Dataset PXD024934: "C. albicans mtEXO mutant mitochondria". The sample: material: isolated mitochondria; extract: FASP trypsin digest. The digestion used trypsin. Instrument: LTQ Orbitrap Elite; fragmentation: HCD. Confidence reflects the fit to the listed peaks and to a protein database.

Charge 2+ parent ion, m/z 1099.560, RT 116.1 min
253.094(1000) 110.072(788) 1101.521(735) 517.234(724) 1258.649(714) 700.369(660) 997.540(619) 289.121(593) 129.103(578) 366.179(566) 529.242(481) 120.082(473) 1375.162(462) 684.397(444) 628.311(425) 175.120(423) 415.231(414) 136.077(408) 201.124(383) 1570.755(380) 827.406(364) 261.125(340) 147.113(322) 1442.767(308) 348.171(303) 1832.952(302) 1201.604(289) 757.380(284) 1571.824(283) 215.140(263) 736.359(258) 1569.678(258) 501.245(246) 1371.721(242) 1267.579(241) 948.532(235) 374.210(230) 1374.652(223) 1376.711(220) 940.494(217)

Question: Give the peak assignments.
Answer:
y1 +R 175.120
y6 700.369
y9 +PTV 997.540
y11 +NF 1258.649
y12 +I 1371.721
y13 +A 1442.767
y16 +YVQ 1832.952
b2 +HD 253.094
b3 +I 366.179
b4 +Y 529.242
b5 +V 628.311
b7 +QA 827.406
b8 +I 940.494
b10 +NF 1201.604
b3-H2O 348.171
a4 501.245
int. TV 201.124
H immonium 110.072
F immonium 120.082
Y immonium 136.077

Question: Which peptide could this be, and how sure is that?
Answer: HDIYVQAINFPTVPIGEER (prob. 0.90)

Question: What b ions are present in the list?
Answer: b2, b3, b4, b5, b7, b8 and b10.

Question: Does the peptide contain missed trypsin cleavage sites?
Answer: Count: 0.